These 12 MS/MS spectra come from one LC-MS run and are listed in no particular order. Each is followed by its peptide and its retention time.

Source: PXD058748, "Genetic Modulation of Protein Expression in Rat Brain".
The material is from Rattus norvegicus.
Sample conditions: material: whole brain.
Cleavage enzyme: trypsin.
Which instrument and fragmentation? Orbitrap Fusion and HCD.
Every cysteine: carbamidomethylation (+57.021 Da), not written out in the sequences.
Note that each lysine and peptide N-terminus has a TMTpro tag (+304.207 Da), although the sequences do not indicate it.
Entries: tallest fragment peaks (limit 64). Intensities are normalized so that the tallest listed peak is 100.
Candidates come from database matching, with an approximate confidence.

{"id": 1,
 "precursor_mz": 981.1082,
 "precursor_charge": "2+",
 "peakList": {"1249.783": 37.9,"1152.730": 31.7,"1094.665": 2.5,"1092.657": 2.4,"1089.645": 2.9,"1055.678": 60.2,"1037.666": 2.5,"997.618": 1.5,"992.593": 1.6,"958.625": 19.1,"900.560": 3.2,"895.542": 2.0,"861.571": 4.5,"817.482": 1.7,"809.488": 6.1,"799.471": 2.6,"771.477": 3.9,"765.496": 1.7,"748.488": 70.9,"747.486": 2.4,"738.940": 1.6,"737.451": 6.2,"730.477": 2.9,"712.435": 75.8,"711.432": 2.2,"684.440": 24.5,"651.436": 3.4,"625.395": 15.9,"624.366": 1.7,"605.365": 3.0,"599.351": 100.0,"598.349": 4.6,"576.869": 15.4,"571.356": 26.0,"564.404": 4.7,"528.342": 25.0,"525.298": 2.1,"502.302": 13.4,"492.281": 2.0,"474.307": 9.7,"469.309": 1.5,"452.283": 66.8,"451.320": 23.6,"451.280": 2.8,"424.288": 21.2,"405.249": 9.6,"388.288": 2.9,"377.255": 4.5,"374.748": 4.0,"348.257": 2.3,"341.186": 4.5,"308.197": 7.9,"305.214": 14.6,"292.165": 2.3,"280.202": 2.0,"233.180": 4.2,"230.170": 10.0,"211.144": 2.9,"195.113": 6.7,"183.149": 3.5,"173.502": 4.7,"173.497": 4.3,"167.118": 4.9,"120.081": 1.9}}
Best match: FFLPPPPLPSLK - confident
Fragment assignments: 120.081: imm(F), 167.118: int. PP-CO, 183.149: int. LP-CO, 195.113: int. PP, 211.144: int. LP, 292.165: int. PPP, 305.214: tag ion, 308.197: int. LPP, 405.249: int. LPPP, 424.288: a1, 451.320: y1, 452.283: b1, 492.281: int. PPLPS, 502.302: int. PPPPL, 528.342: y7++, 564.404: y2, 571.356: a2, 576.869: y8++, 599.351: b2, 605.365: int. PPLPSL, 625.395: y9++, 651.436: y3, 684.440: a3, 712.435: b3, 730.477: y4-H2O, 748.488: y4, 809.488: b4, 861.571: y5, 958.625: y6, 1037.666: y7-H2O, 1055.678: y7, 1152.730: y8, 1249.783: y9
Elution time: 97.9 minutes

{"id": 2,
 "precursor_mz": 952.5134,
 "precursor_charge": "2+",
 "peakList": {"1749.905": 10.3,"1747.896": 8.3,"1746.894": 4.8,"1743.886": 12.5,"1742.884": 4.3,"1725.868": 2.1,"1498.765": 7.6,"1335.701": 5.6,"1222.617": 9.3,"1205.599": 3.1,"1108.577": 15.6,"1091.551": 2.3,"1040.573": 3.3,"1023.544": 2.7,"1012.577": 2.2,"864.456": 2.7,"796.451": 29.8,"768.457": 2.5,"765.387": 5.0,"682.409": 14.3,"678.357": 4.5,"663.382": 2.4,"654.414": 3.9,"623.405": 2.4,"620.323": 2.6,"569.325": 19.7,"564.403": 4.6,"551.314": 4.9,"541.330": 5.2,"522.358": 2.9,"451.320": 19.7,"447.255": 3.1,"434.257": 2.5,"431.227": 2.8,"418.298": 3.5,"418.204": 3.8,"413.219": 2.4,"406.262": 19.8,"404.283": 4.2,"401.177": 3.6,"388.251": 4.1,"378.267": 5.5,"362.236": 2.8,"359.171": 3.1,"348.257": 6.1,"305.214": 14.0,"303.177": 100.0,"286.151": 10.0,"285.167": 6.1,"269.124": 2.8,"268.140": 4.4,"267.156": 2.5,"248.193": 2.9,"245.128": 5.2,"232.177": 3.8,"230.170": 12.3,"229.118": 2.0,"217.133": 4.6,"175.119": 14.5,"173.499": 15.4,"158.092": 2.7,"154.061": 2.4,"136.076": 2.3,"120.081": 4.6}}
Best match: TYINPFVSFIDQR - confident
Fragment assignments: 120.081: imm(F), 136.076: imm(Y), 158.092: y1-NH3, 175.119: y1, 217.133: int. PF-CO, 229.118: int. ID, 245.128: int. PF, 285.167: y2-H2O, 286.151: y2-NH3, 303.177: y2, 305.214: tag ion, 359.171: int. NPF, 378.267: a1, 401.177: y3-NH3, 406.262: b1, 418.204: y3, 431.227: int. PFVS, 541.330: a2, 551.314: b2-H2O, 569.325: b2, 654.414: a3, 678.357: y5, 682.409: b3, 765.387: y6, 768.457: a4, 796.451: b4, 864.456: y7, 1012.577: a6, 1023.544: b6-NH3, 1040.573: b6, 1091.551: y9-NH3, 1108.577: y9, 1205.599: y10-NH3, 1222.617: y10, 1335.701: y11, 1498.765: y12
Elution time: 95.6 minutes

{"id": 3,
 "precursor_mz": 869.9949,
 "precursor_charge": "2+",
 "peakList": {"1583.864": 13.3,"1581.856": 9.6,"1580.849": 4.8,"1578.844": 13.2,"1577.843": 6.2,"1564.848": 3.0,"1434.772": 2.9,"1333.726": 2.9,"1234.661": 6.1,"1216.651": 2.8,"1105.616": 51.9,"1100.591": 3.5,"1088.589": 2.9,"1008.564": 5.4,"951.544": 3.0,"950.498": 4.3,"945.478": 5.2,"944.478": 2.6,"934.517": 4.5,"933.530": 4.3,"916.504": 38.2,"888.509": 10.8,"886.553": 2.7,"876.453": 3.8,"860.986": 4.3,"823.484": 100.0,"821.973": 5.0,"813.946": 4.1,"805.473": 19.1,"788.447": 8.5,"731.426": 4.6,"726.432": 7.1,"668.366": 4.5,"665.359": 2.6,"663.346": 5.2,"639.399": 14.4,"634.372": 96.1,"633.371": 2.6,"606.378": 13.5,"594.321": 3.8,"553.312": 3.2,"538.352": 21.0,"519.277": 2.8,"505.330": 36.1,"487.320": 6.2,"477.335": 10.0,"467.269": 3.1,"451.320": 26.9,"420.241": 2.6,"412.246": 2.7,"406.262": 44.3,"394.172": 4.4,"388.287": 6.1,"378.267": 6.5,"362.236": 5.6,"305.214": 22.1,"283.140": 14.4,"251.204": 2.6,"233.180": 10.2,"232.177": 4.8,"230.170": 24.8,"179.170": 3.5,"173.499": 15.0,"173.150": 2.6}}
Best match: TVEPGQPSTSK - confident
Fragment assignments: 283.140: int. PGQ, 305.214: tag ion, 378.267: a1, 406.262: b1, 412.246: y5++, 451.320: y1, 467.269: y6-H2O++, 477.335: a2, 487.320: b2-H2O, 505.330: b2, 538.352: y2, 553.312: y8++, 606.378: a3, 634.372: b3, 639.399: y3, 726.432: y4, 731.426: b4, 788.447: b5, 805.473: y5-H2O, 823.484: y5, 860.986: prec-H2O++, 888.509: a6, 916.504: b6, 933.530: y6-H2O, 934.517: y6-NH3, 951.544: y6, 1008.564: y7, 1088.589: y8-NH3, 1100.591: b8, 1105.616: y8, 1216.651: y9-H2O, 1234.661: y9, 1333.726: y10
Elution time: 24.5 minutes

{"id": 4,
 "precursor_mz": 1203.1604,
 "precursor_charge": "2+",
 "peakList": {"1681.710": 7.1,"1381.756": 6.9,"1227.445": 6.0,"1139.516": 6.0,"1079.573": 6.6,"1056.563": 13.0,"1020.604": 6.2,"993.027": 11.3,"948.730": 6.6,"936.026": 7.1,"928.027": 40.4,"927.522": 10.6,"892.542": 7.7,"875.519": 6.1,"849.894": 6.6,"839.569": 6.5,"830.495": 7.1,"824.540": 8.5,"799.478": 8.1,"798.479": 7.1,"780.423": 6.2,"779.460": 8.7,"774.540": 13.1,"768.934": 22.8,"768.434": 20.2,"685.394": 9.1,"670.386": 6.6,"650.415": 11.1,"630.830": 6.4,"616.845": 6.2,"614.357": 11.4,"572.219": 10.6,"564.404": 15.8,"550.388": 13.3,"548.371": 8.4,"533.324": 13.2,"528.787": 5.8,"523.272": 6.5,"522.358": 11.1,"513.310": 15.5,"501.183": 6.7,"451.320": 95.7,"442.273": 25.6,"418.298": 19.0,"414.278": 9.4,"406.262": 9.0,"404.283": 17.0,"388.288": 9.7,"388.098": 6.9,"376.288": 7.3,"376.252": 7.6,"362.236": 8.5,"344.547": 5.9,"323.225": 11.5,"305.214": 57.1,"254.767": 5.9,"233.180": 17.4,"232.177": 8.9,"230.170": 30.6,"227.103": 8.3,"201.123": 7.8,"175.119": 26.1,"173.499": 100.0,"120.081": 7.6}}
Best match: HATALEELSEQLEQAK - confident
Fragment assignments: 305.214: tag ion, 414.278: a1, 442.273: b1, 451.320: y1, 513.310: b2, 522.358: y2, 614.357: b3, 650.415: y3, 685.394: b4, 779.460: y4, 798.479: b5, 875.519: y5-NH3, 892.542: y5, 927.522: b6, 1020.604: y6, 1056.563: b7
Elution time: 90.4 minutes

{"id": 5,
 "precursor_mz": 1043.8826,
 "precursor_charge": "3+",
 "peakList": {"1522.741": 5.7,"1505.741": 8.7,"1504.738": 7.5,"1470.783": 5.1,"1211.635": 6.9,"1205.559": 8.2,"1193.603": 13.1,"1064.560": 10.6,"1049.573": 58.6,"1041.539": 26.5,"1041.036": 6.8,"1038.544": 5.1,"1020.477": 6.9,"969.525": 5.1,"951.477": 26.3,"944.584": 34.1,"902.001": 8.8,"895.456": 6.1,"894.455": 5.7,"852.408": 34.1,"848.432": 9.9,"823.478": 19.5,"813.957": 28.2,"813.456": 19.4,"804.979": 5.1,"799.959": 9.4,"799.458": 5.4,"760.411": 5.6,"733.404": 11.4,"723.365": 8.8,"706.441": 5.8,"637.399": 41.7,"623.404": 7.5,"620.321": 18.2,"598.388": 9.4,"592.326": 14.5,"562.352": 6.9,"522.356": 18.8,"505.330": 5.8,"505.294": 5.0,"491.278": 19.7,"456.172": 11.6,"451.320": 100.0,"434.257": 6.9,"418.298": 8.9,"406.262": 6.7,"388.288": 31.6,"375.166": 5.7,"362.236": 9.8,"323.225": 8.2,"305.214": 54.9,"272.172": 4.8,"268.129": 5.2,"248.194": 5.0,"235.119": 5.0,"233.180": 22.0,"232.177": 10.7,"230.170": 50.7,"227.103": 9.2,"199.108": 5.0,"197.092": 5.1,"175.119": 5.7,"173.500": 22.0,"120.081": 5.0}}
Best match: GETMEVIEKPENDPEWWK - confident
Fragment assignments: 199.108: int. PE-CO, 227.103: int. PE, 305.214: tag ion, 362.236: b1, 451.320: y1, 456.172: int. PEND, 491.278: b2, 562.352: int. EK, 592.326: b3, 637.399: y2, 723.365: b4, 813.456: b9++, 813.957: b9++ isotope, 823.478: y3, 852.408: b5, 951.477: b6, 1041.036: b13++, 1049.573: y5, 1064.560: b7, 1193.603: b8, 1504.738: y9, 1505.741: y9 isotope
Elution time: 88.6 minutes

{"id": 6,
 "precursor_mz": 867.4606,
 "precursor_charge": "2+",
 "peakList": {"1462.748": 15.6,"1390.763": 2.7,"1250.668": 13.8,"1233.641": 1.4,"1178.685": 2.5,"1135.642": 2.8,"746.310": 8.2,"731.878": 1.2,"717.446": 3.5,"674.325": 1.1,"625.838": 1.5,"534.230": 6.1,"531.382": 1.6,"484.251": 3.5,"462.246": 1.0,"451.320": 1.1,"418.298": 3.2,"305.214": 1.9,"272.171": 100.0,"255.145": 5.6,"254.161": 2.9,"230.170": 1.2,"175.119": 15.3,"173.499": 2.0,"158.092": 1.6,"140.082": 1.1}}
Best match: LIADFRDDPDPR - confident
Fragment assignments: 158.092: y1-NH3, 175.119: y1, 254.161: y2-H2O, 255.145: y2-NH3, 272.171: y2, 305.214: tag ion, 418.298: b1, 484.251: y4, 531.382: b2, 534.230: int. DFRD, 625.838: b8++, 717.446: b4, 731.878: b10++, 1135.642: b7, 1233.641: b8-NH3, 1250.668: b8, 1462.748: b10
Elution time: 54.9 minutes

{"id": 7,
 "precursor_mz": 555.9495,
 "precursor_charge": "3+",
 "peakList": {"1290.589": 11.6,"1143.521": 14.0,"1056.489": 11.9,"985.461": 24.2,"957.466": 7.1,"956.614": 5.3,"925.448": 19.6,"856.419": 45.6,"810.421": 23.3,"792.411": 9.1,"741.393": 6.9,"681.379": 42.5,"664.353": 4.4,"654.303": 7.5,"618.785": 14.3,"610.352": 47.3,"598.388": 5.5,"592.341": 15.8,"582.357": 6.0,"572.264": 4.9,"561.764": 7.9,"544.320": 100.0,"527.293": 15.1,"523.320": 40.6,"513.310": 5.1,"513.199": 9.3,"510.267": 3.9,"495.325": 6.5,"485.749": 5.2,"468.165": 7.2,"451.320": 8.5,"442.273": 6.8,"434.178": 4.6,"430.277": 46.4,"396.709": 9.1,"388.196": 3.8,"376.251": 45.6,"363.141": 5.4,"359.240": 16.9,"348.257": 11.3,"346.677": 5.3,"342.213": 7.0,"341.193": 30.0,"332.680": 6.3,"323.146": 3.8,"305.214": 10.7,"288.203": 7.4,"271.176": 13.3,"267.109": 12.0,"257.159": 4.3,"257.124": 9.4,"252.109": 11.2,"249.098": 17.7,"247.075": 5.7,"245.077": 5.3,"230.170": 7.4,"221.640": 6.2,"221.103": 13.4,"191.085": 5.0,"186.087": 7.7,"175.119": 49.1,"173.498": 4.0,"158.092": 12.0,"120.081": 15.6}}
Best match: AFSMDEHNAALR - confident
Fragment assignments: 120.081: imm(F), 158.092: y1-NH3, 175.119: y1, 186.087: int. NA, 245.077: int. DE, 247.075: int. MD, 249.098: int. EH-H2O, 252.109: int. HN, 257.124: int. NAA, 267.109: int. EH, 271.176: y2-NH3, 288.203: y2, 305.214: tag ion, 323.146: int. HNA, 332.680: y6-NH3++, 341.193: y6++, 342.213: y3-NH3, 348.257: a1, 359.240: y3, 376.251: b1, 396.709: y7-H2O++, 430.277: y4, 495.325: a2, 523.320: b2, 527.293: y5-NH3, 544.320: y5, 561.764: b7++, 572.264: y10++, 582.357: a3, 592.341: b3-H2O, 610.352: b3, 618.785: b8++, 654.303: b9++, 664.353: y6-NH3, 681.379: y6, 741.393: b4, 792.411: y7-H2O, 810.421: y7, 856.419: b5, 925.448: y8, 957.466: a6, 985.461: b6, 1056.489: y9, 1143.521: y10, 1290.589: y11
Elution time: 37.5 minutes

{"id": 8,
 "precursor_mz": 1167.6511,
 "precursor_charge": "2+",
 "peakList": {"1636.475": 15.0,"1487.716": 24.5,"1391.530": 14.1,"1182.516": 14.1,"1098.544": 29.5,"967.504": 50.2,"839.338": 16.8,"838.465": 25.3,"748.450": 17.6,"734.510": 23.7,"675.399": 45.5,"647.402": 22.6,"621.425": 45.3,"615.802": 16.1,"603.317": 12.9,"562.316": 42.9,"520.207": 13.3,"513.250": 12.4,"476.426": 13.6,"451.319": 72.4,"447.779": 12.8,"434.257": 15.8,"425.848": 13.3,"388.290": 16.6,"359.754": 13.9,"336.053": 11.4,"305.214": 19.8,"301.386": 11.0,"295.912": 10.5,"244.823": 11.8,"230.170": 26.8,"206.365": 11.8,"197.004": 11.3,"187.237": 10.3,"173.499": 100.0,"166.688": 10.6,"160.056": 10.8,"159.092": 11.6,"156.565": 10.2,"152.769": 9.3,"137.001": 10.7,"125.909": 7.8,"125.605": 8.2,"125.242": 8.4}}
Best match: EQLYEMFQNILGIK - confident
Fragment assignments: 305.214: tag ion, 434.257: b1, 451.319: y1, 562.316: b2, 621.425: y3, 647.402: a3, 675.399: b3, 734.510: y4, 838.465: b4, 967.504: b5, 1098.544: b6, 1487.716: b9
Elution time: 103.0 minutes

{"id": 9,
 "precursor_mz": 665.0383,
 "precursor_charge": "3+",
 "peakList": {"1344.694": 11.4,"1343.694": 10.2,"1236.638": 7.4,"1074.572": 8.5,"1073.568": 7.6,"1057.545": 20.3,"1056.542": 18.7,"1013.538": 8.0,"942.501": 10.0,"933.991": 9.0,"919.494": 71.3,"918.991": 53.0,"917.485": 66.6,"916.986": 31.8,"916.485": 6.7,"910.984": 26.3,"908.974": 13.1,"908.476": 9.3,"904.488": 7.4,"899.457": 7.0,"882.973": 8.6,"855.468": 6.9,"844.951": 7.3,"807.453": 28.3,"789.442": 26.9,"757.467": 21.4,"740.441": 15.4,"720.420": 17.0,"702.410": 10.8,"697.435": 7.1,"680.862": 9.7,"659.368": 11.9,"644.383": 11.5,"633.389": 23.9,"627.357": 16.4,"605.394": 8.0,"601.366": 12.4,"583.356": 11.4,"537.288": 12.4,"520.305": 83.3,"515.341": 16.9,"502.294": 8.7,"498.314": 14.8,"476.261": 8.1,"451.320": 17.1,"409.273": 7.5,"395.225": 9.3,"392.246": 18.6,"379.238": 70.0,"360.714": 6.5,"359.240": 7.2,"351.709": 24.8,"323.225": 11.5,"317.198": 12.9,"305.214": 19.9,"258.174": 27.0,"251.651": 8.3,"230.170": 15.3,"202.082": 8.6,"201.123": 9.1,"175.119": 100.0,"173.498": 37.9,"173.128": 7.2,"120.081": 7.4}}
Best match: SQISSINSDIEALRR - confident
Fragment assignments: 173.128: int. IS-CO, 175.119: y1, 201.123: int. IS, 202.082: int. NS, 258.174: y4++, 305.214: tag ion, 379.238: y6++, 392.246: b1, 498.314: y4-NH3, 502.294: b2-H2O, 515.341: y4, 520.305: b2, 537.288: y9++, 605.394: a3, 627.357: y5-NH3, 633.389: b3, 644.383: y5, 659.368: prec-NH3+++, 680.862: y12++, 702.410: b4-H2O, 720.420: b4, 740.441: y6-NH3, 757.467: y6, 789.442: b5-H2O, 807.453: b5, 855.468: y7-NH3, 942.501: y8-NH3, 1056.542: y9-NH3, 1057.545: y9-NH3 isotope, 1073.568: y9, 1074.572: y9 isotope, 1236.638: b9, 1343.694: y12-NH3, 1344.694: y12-NH3 isotope
Elution time: 69.1 minutes

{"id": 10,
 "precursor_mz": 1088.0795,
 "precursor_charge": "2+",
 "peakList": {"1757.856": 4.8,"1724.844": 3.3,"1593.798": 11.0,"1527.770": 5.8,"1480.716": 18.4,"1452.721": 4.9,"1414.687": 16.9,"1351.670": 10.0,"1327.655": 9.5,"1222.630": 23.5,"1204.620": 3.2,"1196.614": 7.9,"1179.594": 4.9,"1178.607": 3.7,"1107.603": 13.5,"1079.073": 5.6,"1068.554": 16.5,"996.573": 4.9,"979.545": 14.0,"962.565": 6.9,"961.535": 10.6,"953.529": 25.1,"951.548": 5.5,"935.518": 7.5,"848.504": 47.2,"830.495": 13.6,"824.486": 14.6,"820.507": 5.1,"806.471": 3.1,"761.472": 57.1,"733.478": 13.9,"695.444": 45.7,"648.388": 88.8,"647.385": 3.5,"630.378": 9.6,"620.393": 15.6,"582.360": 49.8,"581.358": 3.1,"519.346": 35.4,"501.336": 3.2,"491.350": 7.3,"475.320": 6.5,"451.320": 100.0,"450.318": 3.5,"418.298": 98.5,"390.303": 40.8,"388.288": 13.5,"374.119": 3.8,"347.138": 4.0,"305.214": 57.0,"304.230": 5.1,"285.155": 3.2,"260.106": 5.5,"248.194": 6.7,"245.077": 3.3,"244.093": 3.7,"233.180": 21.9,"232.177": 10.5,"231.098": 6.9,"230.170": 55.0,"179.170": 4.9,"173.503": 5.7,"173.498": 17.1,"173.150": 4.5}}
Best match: LTELSMQDEELMK - confident
Fragment assignments: 231.098: int. TE, 244.093: int. QD, 245.077: int. DE, 260.106: int. MQ, 305.214: tag ion, 347.138: int. SMQ, 374.119: int. DEE, 390.303: a1, 418.298: b1, 451.320: y1, 491.350: a2, 501.336: b2-H2O, 519.346: b2, 582.360: y2, 620.393: a3, 630.378: b3-H2O, 648.388: b3, 695.444: y3, 733.478: a4, 761.472: b4, 806.471: y4-H2O, 820.507: a5, 824.486: y4, 830.495: b5-H2O, 848.504: b5, 935.518: y5-H2O, 951.548: a6, 953.529: y5, 961.535: b6-H2O, 979.545: b6, 1068.554: y6, 1079.073: prec-H2O++, 1107.603: b7, 1178.607: y7-H2O, 1179.594: y7-NH3, 1196.614: y7, 1204.620: b8-H2O, 1222.630: b8, 1327.655: y8, 1351.670: b9, 1414.687: y9, 1452.721: a10, 1480.716: b10, 1527.770: y10, 1593.798: b11, 1724.844: b12, 1757.856: y12
Elution time: 87.8 minutes

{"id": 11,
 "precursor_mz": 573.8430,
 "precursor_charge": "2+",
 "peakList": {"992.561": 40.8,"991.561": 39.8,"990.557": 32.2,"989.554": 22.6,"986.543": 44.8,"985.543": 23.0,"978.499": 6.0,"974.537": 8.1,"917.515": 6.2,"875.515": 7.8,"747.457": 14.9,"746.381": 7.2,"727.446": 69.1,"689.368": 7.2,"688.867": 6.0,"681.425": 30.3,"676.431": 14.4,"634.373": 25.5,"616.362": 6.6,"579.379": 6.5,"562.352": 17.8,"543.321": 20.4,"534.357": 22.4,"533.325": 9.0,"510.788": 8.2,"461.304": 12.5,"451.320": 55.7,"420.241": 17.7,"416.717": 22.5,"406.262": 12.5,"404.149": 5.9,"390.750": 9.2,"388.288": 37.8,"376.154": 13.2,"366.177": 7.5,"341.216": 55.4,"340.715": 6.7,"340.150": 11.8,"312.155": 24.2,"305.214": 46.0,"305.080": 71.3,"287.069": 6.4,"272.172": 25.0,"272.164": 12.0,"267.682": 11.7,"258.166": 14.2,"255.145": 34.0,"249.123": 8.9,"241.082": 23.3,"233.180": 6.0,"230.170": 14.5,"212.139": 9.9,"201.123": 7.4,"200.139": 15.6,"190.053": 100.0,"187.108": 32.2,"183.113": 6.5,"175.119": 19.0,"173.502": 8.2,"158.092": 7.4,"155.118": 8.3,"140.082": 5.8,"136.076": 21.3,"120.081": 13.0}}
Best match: DLTLQPR - confident
Fragment assignments: 158.092: y1-NH3, 175.119: y1, 255.145: y2-NH3, 272.172: y2, 305.214: tag ion, 420.241: b1, 533.325: b2, 616.362: b3-H2O, 634.373: b3, 727.446: y6, 747.457: b4, 875.515: b5
Elution time: 34.8 minutes

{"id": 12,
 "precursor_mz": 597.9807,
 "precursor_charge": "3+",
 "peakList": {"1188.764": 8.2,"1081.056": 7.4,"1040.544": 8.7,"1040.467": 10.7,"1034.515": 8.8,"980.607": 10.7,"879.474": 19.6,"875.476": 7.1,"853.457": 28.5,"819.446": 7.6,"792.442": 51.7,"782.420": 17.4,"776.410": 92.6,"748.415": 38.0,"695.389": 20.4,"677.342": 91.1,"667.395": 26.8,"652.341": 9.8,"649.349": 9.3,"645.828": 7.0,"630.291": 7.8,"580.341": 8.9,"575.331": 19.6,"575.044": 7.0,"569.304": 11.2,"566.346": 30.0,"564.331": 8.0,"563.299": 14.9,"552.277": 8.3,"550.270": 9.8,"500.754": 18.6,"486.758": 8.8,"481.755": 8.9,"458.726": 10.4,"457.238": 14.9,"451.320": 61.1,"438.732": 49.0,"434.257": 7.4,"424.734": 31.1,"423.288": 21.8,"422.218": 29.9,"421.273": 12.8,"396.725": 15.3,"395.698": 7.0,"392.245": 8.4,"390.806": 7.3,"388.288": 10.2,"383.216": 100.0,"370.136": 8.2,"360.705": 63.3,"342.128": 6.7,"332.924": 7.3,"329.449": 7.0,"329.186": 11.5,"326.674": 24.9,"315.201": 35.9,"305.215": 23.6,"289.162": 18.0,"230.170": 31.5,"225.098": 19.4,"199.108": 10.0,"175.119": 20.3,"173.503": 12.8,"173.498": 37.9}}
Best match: EENVHSPEDK - confident
Fragment assignments: 305.215: tag ion, 342.128: int. PED, 396.725: y4++, 434.257: b1, 451.320: y1, 457.238: b5++, 500.754: b6++, 563.299: b2, 566.346: y2, 649.349: a3, 677.342: b3, 695.389: y3, 748.415: a4, 776.410: b4, 792.442: y4, 879.474: y5
Elution time: 18.5 minutes